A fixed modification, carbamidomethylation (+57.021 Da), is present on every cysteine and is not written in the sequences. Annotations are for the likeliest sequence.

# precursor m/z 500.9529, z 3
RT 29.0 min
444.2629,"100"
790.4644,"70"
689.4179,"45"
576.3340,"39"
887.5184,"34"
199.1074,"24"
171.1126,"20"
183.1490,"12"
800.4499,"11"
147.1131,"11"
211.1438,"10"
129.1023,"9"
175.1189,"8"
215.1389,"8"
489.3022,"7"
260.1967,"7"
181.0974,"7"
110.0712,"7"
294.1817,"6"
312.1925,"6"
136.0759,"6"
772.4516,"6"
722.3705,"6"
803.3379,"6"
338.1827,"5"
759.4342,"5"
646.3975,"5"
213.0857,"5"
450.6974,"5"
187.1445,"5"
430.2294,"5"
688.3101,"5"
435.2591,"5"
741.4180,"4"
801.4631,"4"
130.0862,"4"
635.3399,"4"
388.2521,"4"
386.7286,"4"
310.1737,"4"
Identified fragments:
199.11,b2-NH3
147.11,y1
129.10,y1-H2O
110.07,H immonium
136.08,Y immonium
722.37,y6
130.09,y1-NH3
635.34,y5
310.17,y2
Candidates:
- KSSLIHISPDIYK - 0.90
Chemical formula: C69H113N17O20; Theoretical neutral mass: 1499.8348 Da; Precursor mass error: +1.4 ppm; Backbone bonds with an ion: 4 of 12; From protein: Placenta-expressed transcript 1 protein (PLET1, A5D7U1); Location: 43-55; Precursor neutral mass: 1499.837 Da
Probably co-isolated: IPTISTQLK/2 at m/z 500.81, with b2 211.14, y2 260.20, b3 312.19, y4 489.30, y5 576.33, y6 689.42, b7 741.42, y7 790.46, y8 887.52

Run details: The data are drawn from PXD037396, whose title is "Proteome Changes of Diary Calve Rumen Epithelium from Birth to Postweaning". Organism of origin: Bos taurus. Conditions of this sample: strain: Holstein; material: rumen epithelium. Enzyme: trypsin. The instrument in this experiment was Q Exactive HF; ions were fragmented by HCD.